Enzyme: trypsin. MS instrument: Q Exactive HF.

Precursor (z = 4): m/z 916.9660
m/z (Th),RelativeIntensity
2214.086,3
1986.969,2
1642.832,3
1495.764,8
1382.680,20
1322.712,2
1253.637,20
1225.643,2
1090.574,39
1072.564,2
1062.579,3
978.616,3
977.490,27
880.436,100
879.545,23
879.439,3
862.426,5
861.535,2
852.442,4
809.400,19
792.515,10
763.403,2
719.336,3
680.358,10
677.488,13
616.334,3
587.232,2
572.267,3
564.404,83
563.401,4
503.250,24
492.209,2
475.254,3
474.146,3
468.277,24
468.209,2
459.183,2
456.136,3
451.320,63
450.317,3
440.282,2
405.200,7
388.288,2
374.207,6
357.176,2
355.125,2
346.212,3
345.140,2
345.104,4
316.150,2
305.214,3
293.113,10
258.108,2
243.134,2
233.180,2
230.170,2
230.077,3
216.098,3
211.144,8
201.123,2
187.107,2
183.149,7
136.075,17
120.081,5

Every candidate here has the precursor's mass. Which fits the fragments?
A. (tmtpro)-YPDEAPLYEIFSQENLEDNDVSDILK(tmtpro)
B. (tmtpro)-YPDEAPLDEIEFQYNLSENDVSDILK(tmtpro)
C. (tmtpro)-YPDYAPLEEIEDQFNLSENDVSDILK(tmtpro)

Option: A; peptide: (tmtpro)-YPDEAPLYEIFSQENLEDNDVSDILK(tmtpro).

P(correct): 99%
Peak labels: 120.081 [imm(F)], 136.075 [imm(Y)], 183.149 [int. PL-CO], 187.107 [int. VS], 211.144 [int. PL], 216.098 [int. SQ], 230.077 [int. DN], 243.134 [int. EI], 258.108 [int. QE], 293.113 [int. YE], 305.214 [intact tag], 316.150 [int. SDI], 345.104 [int. DND], 345.140 [int. SQE], 357.176 [int. ENL], 374.207 [int. PLY], 451.320 [y1], 459.183 [int. SQEN], 468.277 [b1], 474.146 [int. EDND], 492.209 [int. FSQE], 503.250 [int. PLYE], 564.404 [y2], 616.334 [int. PLYEI], 677.488 [y3], 680.358 [b3], 763.403 [int. PLYEIF], 792.515 [y4], 809.400 [b4], 852.442 [a5], 861.535 [y5-H2O], 862.426 [b5-H2O], 879.545 [y5], 880.436 [b5], 977.490 [b6], 978.616 [y6], 1062.579 [a7], 1072.564 [b7-H2O], 1090.574 [b7], 1225.643 [a8], 1253.637 [b8], 1322.712 [y9], 1382.680 [b9], 1495.764 [b10], 1642.832 [b11], 1986.969 [b14], 2214.086 [b16]